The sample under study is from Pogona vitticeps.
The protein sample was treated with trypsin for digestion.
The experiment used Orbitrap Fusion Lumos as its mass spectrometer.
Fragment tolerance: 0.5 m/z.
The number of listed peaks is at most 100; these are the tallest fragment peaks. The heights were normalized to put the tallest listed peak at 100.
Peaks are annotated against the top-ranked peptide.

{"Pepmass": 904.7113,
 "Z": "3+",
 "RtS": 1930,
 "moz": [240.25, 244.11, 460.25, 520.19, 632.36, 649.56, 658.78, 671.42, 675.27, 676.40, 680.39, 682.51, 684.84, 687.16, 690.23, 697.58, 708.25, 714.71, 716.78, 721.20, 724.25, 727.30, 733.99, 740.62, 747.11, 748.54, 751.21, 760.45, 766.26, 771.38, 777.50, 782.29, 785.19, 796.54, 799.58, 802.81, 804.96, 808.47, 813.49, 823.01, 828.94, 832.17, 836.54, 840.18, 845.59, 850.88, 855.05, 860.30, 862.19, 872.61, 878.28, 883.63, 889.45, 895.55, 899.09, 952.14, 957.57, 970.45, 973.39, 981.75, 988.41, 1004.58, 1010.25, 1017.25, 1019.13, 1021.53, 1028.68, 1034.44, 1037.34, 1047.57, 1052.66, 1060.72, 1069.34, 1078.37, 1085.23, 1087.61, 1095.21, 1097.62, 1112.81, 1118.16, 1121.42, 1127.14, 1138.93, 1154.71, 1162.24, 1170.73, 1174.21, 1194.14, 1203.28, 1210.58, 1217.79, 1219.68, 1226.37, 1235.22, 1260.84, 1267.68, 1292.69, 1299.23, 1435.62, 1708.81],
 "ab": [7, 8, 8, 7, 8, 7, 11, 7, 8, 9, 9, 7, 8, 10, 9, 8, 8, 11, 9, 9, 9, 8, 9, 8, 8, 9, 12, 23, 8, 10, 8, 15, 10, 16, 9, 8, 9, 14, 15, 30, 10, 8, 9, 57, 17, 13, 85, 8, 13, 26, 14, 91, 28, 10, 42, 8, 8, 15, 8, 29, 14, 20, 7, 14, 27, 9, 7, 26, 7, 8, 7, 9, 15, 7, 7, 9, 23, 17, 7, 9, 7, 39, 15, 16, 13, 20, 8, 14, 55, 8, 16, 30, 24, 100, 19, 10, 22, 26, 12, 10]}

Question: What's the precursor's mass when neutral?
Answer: Multiplying (m/z − 1.00728) by 3 gives a neutral mass of 2711.112 Da.

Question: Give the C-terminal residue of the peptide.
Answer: Residue: proline (P).

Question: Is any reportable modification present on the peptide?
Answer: Yes, it carries oxidation on M2, carbamidomethylation on C5 and carbamidomethylation on C17.

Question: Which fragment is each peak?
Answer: {"244.11": "y2", "460.25": "y4 or b8^2", "520.19": "b4", "676.40": "y6", "680.39": "b5", "751.21": "b6", "796.54": "y14^2", "840.18": "y15^2", "855.05": "b15^2", "899.09": "precursor-H2O^3", "981.75": "y18^2", "1004.58": "y9", "1010.25": "b18-H2O^2", "1017.25": "y19^2", "1019.13": "b18^2", "1034.44": "b9", "1060.72": "b19-H2O^2", "1118.16": "b20-H2O^2", "1121.42": "b10", "1127.14": "b20^2", "1154.71": "y21^2", "1170.73": "b21^2", "1219.68": "y11", "1235.22": "b22^2", "1292.69": "y23^2", "1299.23": "b23^2", "1435.62": "y13", "1708.81": "b15"}

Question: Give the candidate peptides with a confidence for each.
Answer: KM(ox)EDC(cam)APADSRESSQPC(cam)ATDSEKP
How sure: almost certain, 99%
Runners-up: n/a